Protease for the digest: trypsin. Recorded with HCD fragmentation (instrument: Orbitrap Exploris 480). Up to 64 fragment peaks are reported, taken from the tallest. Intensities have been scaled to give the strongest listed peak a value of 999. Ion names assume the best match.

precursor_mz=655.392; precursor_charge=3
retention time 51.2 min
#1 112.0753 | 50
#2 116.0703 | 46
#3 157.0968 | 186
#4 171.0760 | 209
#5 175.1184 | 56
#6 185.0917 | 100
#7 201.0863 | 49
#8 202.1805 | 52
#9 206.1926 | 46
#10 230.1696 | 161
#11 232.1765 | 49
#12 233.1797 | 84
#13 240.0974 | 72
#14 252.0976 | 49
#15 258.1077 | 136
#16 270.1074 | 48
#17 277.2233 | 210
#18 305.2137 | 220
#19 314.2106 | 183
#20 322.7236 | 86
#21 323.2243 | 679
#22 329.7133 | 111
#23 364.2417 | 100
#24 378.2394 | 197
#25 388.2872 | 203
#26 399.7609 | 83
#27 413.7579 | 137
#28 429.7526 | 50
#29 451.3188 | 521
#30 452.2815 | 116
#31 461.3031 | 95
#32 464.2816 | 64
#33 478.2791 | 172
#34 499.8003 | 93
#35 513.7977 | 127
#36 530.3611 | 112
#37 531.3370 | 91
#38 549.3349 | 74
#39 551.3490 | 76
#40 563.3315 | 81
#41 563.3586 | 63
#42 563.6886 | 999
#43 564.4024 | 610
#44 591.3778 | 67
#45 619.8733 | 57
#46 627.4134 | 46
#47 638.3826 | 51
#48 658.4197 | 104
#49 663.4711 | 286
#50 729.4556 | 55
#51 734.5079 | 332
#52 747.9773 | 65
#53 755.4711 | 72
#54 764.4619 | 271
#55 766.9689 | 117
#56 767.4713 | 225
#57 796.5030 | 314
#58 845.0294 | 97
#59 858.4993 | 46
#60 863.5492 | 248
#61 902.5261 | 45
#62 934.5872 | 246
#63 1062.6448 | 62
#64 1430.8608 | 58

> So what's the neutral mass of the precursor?
Neutral mass = 3 × (m/z − 1.00728) = 1963.154 Da.

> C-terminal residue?
K, that is, lysine.

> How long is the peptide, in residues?
13 residues.

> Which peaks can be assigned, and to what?
b2-H2O = 171.0760, b3-H2O = 258.1077, intact tag = 305.2137, y1 = 451.3188, y10^3 = 563.6886, y2 = 564.4024, internal-PPK(tmtpro) = 627.4134, internal-PK(tmtpro)Q = 658.4197, y3 = 663.4711, internal-PK(tmtpro)QA = 729.4556, y4 = 734.5079, y8^2 = 747.9773, internal-PPK(tmtpro)Q = 755.4711, y9^2 = 796.5030, y10^2 = 845.0294, internal-PK(tmtpro)QAE = 858.4993, y5 = 863.5492, b6 = 902.5261, y6 = 934.5872, y7 = 1062.6448

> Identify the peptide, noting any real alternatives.
STSPPK(tmtpro)QAEAVLK(tmtpro) (prob. 99%)